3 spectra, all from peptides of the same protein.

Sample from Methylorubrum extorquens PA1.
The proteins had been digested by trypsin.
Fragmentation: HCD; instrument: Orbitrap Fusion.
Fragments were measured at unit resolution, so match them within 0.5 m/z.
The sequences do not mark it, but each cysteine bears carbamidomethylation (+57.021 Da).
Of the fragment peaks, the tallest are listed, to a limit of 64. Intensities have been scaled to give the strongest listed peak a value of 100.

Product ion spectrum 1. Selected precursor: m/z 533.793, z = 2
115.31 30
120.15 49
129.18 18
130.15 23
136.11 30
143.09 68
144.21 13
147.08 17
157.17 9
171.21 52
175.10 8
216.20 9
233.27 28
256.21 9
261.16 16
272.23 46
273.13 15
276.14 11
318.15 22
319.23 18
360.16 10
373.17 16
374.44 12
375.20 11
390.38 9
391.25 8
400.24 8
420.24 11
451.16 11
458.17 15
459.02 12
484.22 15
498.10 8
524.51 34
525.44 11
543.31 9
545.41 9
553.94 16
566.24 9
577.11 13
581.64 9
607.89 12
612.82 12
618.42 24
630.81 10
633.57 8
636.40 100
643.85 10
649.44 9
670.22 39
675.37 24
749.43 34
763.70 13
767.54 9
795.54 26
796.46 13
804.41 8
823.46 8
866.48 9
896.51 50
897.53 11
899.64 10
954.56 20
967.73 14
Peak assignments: imm(F) = 120.15; y1-H2O = 129.18; y1-NH3 = 130.15; a2 = 143.09; y1 = 147.08; b2 = 171.21; b3 = 318.15; y4 = 420.24; precursor-H2O 2+ = 524.51; y6 = 636.40; y7 = 749.43; y8 = 896.51; y8 13C = 897.53; y9 = 967.73
Interpretation: VAFLSETTAK (very strong, 99%)

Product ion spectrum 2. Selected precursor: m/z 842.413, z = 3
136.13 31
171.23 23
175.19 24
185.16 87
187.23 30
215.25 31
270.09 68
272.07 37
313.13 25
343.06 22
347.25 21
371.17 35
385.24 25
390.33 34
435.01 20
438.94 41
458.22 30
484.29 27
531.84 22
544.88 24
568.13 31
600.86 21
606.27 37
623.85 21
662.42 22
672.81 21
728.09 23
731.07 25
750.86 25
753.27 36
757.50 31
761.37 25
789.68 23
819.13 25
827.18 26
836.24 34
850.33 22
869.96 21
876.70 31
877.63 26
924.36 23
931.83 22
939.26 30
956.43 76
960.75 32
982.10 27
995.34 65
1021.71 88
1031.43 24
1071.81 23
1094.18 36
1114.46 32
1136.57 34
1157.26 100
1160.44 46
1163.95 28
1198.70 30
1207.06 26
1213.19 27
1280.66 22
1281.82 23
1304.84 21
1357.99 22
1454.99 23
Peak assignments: imm(Y) = 136.13; y1 = 175.19; a2 = 185.16; b3 = 270.09; b4 = 385.24; y4 = 458.22; b5 = 484.29; b13-H2O 2+ = 672.81; y13 2+ = 728.09; y15 2+ = 869.96; y17 2+ = 956.43; y18 2+ = 1021.71; y21 2+ = 1157.26; y22 2+ = 1207.06
Interpretation: IVGDVMGDFHPHGDQAIYDALVR (very strong, 99%)

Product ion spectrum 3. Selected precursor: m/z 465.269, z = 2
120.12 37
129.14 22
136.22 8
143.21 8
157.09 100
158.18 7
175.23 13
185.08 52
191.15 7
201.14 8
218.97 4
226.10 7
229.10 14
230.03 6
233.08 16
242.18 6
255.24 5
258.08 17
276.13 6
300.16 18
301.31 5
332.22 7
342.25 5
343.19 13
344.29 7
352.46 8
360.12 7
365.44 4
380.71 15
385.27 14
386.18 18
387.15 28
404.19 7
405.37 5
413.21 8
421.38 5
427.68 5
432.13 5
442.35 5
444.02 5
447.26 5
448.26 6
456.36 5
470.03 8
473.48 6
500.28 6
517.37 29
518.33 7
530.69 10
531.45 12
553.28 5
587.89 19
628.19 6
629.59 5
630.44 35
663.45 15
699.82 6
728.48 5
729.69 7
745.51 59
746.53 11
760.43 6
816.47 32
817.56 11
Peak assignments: y1-H2O = 129.14; a2 = 157.09; b2 = 185.08; y2-H2O = 258.08; y2 = 276.13; b3 = 300.16; a4 = 385.27; y3-H2O = 386.18; y3-NH3 = 387.15; y3 = 404.19; b4 = 413.21; y4-NH3 = 500.28; y4 = 517.37; y4 13C = 518.33; y5 = 630.44; y6-NH3 = 728.48; y6 = 745.51; y6 13C = 746.53; y7 = 816.47; y7 13C = 817.56
Interpretation: LADLLQEK (very strong, 99%)

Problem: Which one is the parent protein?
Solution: DNA topoisomerase 4 subunit A (parC, A0A1S1P850).

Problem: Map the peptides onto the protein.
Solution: IVGDVMGDFHPHGDQAIYDALVR (74-96), LADLLQEK (282-289), VAFLSETTAK (549-558).

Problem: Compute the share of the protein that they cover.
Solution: The covered part amounts to 41 of 748 residues (5%).